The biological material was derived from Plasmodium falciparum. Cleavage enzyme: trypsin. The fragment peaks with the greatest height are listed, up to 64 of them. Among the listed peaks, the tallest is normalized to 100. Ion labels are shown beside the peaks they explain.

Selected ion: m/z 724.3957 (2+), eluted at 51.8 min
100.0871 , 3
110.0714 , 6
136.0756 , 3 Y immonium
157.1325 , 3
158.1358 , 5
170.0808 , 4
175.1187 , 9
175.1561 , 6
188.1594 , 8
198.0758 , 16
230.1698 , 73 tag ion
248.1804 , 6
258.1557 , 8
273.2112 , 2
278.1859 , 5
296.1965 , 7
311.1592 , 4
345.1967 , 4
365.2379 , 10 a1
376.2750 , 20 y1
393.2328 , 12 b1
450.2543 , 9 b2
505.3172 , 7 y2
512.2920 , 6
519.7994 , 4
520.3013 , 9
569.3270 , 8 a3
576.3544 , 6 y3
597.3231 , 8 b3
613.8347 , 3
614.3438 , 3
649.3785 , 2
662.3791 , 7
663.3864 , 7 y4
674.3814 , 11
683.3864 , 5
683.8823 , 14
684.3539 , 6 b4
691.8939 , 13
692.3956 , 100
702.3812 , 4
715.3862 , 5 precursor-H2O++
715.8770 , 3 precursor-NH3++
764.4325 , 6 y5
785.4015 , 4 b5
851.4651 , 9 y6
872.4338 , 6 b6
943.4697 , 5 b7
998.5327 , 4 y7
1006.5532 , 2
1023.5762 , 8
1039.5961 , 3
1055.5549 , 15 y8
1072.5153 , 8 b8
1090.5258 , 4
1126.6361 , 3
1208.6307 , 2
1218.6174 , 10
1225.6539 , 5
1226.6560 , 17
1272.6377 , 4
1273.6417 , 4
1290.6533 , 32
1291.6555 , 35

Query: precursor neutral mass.
Mass (neutral) 1446.777 Da, computed as (m/z − 1.00728) × 2.

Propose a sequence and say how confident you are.
[TMT6plex]-YGFSTSAEK[TMT6plex] - 0.99

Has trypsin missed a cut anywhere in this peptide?
There are none.

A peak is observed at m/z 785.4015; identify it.
m/z 785.4015 is b5: the first 5 residues (YGFST), charge 1+.

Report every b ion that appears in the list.
b1, b2, b3, b4, b5, b6, b7 and b8.